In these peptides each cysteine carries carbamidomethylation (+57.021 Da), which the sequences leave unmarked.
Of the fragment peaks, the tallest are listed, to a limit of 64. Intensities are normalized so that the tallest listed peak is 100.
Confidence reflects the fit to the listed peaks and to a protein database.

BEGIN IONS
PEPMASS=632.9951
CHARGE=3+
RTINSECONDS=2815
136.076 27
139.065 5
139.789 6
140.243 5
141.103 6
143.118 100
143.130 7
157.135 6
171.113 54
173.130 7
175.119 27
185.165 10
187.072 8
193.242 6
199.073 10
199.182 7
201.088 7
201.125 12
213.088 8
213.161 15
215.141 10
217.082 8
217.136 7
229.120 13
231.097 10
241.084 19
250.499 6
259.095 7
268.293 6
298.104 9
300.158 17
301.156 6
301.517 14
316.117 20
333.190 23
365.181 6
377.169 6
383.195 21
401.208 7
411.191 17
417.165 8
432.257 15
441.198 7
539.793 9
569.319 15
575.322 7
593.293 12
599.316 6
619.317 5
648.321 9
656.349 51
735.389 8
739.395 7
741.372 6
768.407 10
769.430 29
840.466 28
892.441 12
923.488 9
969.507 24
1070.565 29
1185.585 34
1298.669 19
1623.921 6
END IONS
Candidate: AVEEGILDTEALSHVGTR
Chance of being right: 0.99
Theoretical neutral mass: 1895.9589 Da | Precursor mass error: +2.4 ppm | Share of listed intensity explained: 66% | Protein match: Agmatinase (speB, A0ABY6I5F6) | Location: 174-191 | Precursor neutral mass: 1895.963 Da
Peaks accounted for:
143.118  a2
171.113  b2
656.349  y6
1185.585  y11
1070.565  y10
769.430  y7
840.466  y8
175.119  y1
969.507  y9
333.190  y3
316.117  int EEG
1298.669  y12
411.191  b4-18
300.158  b3
432.257  y4
569.319  y5
229.120  int VE
201.125  int LS
593.293  y11(2+)
231.097  int TE
199.073  int DT-18
298.104  int EEG-18
417.165  int DTEA
213.088  int TE-18
187.072  int EG
217.082  int DT
201.088  int EA
173.130  int LS-28

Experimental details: Organism of origin: Streptomyces peucetius subsp. caesius. Proteins were cut into peptides with trypsin. Instrument: Q Exactive HF, HCD.